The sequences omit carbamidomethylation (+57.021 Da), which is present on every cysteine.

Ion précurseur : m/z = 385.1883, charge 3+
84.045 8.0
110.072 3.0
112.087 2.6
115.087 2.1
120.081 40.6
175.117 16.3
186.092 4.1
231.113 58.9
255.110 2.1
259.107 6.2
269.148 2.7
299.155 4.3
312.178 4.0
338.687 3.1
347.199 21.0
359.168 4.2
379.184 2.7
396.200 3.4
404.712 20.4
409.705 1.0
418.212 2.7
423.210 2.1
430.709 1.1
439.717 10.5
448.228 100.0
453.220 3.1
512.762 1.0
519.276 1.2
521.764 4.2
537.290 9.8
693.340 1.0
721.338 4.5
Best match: (-17.03)-QFSDRPQHR - 0.99
Molecular formula: C49H72N18O15 | Monoisotopic mass: 1152.5425 Da | Mass error: +0.5 ppm | Share of listed intensity explained: 94% | Cleavages seen: 7 of 8 | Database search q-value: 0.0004 | Residues whose order the peaks leave open: P6-Q7
Interpreted peaks:
84.045 8.0 <a1>
110.072 3.0 <H immonium>
112.087 2.6 <R-NH3 immonium>
115.087 2.1 <none>
120.081 40.6 <F immonium>
175.117 16.3 <y1>
186.092 4.1 <none>
231.113 58.9 <a2>
255.110 2.1 <none>
259.107 6.2 <b2>
269.148 2.7 <y4++>
299.155 4.3 <y7+++>
312.178 4.0 <y2>
338.687 3.1 <y5-NH3++>
347.199 21.0 <y5++>
359.168 4.2 <internal SDR>
379.184 2.7 <prec-H2O+++>
396.200 3.4 <y6-NH3++>
404.712 20.4 <y6++>
409.705 1.0 <none>
418.212 2.7 <none>
423.210 2.1 <y3-NH3>
430.709 1.1 <none>
439.717 10.5 <y7-NH3++>
448.228 100.0 <y7++>
453.220 3.1 <none>
512.762 1.0 <y8-H2O++>
519.276 1.2 <y4-H2O>
521.764 4.2 <y8++>
537.290 9.8 <y4>
693.340 1.0 <none>
721.338 4.5 <none>

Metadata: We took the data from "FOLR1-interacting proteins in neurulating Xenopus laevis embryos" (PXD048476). The sample material stems from Xenopus laevis. The study asks how folate receptor 1 (FOLR1) acts during neural tube formation beyond its role in folate transport. FOLR1 was immunoprecipitated from lysates of neurulating Xenopus laevis embryos, and the co-precipitated proteins were identified by LC-MS/MS. Control immunoprecipitations used anti-GFP antibody or normal rabbit IgG. Stage 16 embryo lysates; FOLR1 immunoprecipitation with cross-linked protein G beads; short SDS-PAGE run; in-gel trypsin digestion; nanoLC C18 separation on Q Exactive Plus; top 15 HCD data-dependent acquisition; X! Tandem search. Peptides were generated by digestion with trypsin.